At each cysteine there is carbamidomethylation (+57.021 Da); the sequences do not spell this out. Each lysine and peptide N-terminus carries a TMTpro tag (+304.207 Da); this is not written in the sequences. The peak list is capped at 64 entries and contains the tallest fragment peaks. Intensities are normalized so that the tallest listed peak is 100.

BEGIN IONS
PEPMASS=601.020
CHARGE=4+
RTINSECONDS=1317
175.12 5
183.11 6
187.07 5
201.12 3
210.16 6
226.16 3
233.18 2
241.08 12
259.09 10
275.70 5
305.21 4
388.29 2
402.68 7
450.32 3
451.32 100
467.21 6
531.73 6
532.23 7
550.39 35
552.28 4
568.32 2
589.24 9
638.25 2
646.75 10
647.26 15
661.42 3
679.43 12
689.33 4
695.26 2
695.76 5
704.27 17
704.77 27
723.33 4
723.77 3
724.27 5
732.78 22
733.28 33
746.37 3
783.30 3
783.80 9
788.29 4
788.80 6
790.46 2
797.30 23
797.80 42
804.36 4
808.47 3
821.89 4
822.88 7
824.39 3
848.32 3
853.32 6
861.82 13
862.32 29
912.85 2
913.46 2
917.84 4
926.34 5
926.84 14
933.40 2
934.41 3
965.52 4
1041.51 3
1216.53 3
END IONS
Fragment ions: 187.07 [internal GE]; 226.16 [y1++]; 241.08 [internal EE-H2O]; 259.09 [internal EE]; 275.70 [y2++]; 305.21 [whole tag]; 402.68 [b4++]; 451.32 [y1]; 467.21 [b5++]; 531.73 [b6++]; 532.23 [b6++ iso1]; 550.39 [y2]; 552.28 [b2]; 589.24 [b7++]; 646.75 [b8++]; 647.26 [b8++ iso1]; 661.42 [y3-H2O]; 679.43 [y3]; 689.33 [b3]; 695.26 [b9-H2O++]; 704.27 [b9++]; 704.77 [b9++ iso1]; 723.77 [b10-H2O++]; 724.27 [b10-H2O++ iso1]; 732.78 [b10++]; 733.28 [b10++ iso1]; 788.29 [b11-H2O++]; 788.80 [b11-H2O++ iso1]; 790.46 [y4-H2O]; 797.30 [b11++]; 797.80 [b11++ iso1]; 804.36 [b4]; 808.47 [y4]; 861.82 [b12++]; 926.34 [b13++]; 933.40 [b5]; 934.41 [b5 iso1]
Leading candidate: SCHDEEDDDGEEEVK
Match confidence: secure, 99%
Mods: only the fixed ones
Molecular formula: C84[13C]14H151N21[15N]4O42S
Theoretical neutral mass: 2400.0520 Da
Share of listed intensity explained: 77%
Protein match: Ryanodine receptor 2 (Ryr2, E9Q401)
Location: 3697-3711
Neutral mass: 2400.051 Da
Order taken from the database: S1-C2

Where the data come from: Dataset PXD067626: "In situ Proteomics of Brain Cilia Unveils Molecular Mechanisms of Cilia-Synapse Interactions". In terms of species, the sample is from Mus musculus. Experimental condition: extract: streptavidin-enriched biotinylated proteins; fraction: fraction 1. Protein digestion was performed with trypsin. The fragmentation method was HCD.